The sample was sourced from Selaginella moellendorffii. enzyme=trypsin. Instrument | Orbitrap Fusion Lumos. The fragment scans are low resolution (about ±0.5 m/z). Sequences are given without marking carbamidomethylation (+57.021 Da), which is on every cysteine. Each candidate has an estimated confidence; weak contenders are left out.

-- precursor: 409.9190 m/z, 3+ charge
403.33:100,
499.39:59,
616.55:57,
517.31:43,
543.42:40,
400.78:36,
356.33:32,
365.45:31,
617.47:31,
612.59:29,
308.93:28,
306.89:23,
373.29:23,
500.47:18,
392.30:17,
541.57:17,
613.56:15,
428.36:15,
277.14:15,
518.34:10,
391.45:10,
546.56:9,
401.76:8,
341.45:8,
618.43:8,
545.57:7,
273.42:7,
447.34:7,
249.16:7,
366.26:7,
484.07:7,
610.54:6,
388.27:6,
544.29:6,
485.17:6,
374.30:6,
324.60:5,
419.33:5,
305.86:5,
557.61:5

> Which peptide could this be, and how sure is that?
RSAIAIVEQIK
Certainty: almost certain
Also possible: none

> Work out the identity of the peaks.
[(306.89, "b6++"), (308.93, "y5++"), (356.33, "b7++"), (365.45, "y6++"), (388.27, "y3"), (400.78, "y7++"), (428.36, "b4"), (499.39, "b5"), (500.47, "b5 M+1"), (517.31, "y4"), (518.34, "y4 M+1"), (541.57, "b10++"), (612.59, "b6"), (613.56, "b6 M+1"), (616.55, "y5"), (617.47, "y5 M+1")]

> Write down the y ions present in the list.
y3, y4, y5, y6 and y7.

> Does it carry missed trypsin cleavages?
Yes: after R1 (1 in all).

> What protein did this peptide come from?
Peroxidase (SELMODRAFT_186097, D8T7B1), residues 107 to 117; it is shared, with other genes numbering 1.